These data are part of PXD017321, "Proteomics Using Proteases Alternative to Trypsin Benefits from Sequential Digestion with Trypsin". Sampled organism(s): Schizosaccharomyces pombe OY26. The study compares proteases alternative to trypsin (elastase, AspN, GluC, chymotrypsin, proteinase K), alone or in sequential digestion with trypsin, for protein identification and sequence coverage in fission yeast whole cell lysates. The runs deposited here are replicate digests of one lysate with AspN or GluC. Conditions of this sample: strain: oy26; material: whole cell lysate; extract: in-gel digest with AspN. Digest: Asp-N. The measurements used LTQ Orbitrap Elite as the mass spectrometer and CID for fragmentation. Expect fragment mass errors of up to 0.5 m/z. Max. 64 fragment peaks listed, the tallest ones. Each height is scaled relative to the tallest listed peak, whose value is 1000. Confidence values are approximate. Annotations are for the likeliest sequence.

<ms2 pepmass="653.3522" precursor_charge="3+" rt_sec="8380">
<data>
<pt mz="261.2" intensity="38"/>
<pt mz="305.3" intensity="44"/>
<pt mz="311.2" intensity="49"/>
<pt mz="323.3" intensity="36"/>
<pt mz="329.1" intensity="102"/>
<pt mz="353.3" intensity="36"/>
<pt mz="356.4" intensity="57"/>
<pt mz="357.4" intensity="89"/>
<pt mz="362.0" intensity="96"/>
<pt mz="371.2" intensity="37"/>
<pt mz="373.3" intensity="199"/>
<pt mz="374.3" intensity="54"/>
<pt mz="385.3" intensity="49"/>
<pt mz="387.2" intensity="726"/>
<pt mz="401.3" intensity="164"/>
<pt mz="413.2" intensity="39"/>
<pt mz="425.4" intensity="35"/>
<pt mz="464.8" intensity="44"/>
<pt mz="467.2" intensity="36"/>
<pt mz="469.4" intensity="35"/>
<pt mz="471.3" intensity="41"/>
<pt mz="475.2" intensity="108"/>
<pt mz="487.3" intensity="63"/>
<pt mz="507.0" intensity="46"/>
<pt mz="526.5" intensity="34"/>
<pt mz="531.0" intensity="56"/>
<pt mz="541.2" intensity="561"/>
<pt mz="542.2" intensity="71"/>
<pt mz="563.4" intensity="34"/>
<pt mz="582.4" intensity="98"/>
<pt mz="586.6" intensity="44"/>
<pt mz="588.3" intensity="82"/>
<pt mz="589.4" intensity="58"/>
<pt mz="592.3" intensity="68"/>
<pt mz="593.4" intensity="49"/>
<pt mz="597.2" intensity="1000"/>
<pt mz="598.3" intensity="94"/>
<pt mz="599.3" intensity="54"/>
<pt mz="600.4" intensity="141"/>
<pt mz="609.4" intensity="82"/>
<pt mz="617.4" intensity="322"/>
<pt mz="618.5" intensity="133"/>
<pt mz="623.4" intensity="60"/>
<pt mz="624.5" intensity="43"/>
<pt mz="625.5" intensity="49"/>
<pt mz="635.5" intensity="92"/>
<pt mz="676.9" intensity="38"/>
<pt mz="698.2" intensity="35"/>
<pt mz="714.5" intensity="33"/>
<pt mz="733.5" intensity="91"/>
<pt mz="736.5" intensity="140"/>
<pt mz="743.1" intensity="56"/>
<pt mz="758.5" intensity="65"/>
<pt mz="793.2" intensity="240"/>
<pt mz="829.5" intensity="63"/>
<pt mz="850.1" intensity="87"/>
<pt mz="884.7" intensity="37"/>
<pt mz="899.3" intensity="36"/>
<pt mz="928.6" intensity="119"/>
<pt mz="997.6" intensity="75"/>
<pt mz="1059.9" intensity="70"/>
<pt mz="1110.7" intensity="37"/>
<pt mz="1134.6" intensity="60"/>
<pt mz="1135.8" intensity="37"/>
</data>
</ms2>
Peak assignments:
y3 261.2
b2 305.3
b3 362.0
b9 2+ 464.8
b4 475.2
y5 487.3
y6-H2O 582.4
b5 588.3
y6 600.4
a6 617.4
y7 714.5
b14 2+ 736.5
b7 758.5
b15 2+ 793.2
b8 829.5
b9 928.6
Likeliest peptide: [+42.0106]-DFGLIGLAVMGQNLILNGA (40%)
Observed mass: 1957.035 Da